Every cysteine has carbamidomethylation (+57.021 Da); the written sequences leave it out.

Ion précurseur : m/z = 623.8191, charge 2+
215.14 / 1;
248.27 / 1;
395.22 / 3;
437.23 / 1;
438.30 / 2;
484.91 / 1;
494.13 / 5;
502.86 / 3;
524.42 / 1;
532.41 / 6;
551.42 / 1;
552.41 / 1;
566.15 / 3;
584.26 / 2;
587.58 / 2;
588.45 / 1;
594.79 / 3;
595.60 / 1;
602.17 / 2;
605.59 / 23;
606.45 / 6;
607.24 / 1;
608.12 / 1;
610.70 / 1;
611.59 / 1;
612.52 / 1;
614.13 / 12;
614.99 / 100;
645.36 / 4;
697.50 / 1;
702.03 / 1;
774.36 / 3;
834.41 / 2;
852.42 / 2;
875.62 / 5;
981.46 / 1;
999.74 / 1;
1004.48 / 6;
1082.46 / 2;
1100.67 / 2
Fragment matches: parent-H2O++ = 614.99; y8 = 1004.48; y4 = 532.41; y7 = 875.62; y5 = 645.36; y8++ = 502.86; y3 = 395.22; y6 = 774.36; b5-H2O = 584.26; b7 = 852.42
Rank 1: EIETEIHFTK (secure, 99%)
PTMs: none; Calculated mass: 1245.6241 Da; Intensity explained: 61%; Bonds covered: 6 of 9; From protein: Prolyl 3,4-dihydroxylase TPA1 (TPA1, P40032); Residues whose order the peaks leave open: E1-I2, F8-K10

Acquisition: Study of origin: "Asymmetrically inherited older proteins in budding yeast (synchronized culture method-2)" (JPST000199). Sampled organism(s): Saccharomyces cerevisiae. Sample conditions: run type: fraction series; material: daughter cells; time: one synchronized cell cycle from virgin G1 cells; fraction: 5. The protease used was trypsin. Spectra were acquired on LTQ Orbitrap. Low-resolution MS/MS; allow 0.5 m/z on fragment masses.